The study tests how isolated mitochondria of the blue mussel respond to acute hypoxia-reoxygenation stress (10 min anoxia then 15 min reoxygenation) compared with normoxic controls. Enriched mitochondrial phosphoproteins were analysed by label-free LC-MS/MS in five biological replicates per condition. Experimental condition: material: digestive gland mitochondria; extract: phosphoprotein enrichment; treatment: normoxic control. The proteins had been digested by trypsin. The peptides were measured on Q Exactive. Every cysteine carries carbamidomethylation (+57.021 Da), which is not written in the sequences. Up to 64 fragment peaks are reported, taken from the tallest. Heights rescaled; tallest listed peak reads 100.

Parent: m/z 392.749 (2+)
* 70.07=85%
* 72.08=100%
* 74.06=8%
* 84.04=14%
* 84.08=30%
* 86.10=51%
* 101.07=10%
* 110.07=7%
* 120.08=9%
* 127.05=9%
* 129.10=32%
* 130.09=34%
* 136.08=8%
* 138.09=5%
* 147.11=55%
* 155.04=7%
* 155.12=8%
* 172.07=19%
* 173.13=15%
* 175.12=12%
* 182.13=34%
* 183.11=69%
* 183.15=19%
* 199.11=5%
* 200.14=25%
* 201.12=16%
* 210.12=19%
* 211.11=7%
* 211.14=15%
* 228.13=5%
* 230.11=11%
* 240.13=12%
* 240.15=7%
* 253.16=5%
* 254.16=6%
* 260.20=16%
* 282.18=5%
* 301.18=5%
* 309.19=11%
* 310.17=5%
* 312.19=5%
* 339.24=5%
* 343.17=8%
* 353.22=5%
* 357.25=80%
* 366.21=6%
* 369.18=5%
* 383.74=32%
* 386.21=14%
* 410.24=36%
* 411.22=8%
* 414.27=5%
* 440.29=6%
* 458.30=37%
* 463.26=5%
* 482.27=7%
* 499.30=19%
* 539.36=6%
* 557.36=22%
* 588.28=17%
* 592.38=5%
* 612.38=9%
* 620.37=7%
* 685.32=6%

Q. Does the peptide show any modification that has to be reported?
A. No.

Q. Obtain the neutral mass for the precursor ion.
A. (m/z − 1.00728) × 2 = 783.483 Da.

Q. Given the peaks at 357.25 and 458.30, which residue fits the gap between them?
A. The distance between the peaks is 101.05, which fits the residue mass of threonine (T), 101.05.

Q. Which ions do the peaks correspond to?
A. 70.07 (immonium P), 72.08 (immonium V), 74.06 (immonium T), 84.04 (immonium Q-NH3), 84.08 (immonium K-NH3), 86.10 (immonium L/I), 101.07 (a1), 129.10 (y1-H2O), 130.09 (y1-NH3), 147.11 (y1), 173.13 (int VT-CO), 183.11 (int VT-H2O), 183.15 (int PL-CO), 199.11 (int TP), 200.14 (a2), 201.12 (int VT), 210.12 (b2-H2O), 211.11 (b2-NH3), 211.14 (int PL), 228.13 (b2), 260.20 (y2), 309.19 (b3-H2O), 310.17 (b3-NH3), 312.19 (int TPL), 339.24 (y3-H2O), 357.25 (y3), 383.74 (prec-H2O(2+)), 410.24 (b4-H2O), 411.22 (b4-NH3), 440.29 (y4-H2O), 458.30 (y4), 539.36 (y5-H2O), 557.36 (y5), 620.37 (b6-H2O)

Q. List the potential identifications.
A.
1) QVVTPLK [0.99]

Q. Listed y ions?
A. y1, y2, y3, y4 and y5.